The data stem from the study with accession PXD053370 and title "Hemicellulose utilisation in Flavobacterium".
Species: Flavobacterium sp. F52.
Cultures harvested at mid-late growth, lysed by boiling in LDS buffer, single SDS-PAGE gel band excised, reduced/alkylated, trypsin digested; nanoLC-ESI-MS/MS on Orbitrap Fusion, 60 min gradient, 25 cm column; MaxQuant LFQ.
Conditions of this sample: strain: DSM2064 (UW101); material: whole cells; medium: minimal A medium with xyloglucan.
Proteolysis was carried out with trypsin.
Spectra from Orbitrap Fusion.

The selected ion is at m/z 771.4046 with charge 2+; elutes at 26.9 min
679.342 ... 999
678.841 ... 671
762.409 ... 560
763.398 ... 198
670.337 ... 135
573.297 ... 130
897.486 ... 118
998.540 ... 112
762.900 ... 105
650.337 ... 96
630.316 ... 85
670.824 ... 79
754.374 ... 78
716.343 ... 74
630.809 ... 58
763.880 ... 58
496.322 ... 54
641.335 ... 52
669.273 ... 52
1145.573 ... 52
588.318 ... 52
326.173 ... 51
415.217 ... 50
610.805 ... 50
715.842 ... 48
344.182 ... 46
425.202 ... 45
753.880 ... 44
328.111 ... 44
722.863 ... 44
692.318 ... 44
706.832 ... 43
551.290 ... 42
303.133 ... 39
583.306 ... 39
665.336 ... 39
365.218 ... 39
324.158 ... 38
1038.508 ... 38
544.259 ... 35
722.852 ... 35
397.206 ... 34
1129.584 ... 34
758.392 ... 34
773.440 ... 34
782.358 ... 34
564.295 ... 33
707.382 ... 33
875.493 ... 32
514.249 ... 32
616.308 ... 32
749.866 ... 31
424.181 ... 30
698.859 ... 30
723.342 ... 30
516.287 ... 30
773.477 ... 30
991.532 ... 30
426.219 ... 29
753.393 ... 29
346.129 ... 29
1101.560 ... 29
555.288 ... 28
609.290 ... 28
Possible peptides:
1. Q[Deamidated]LTAETGTGWHVIK - possible, 60%
Fragment annotation: y4 496.32, y8 897.49, y9 998.54, y10^2 564.30, y12^2 650.34, b3 344.18, b4 415.22, b5 544.26, y10-H2O^2 555.29, y12-H2O^2 641.34, b3-H2O 326.17, b4-H2O 397.21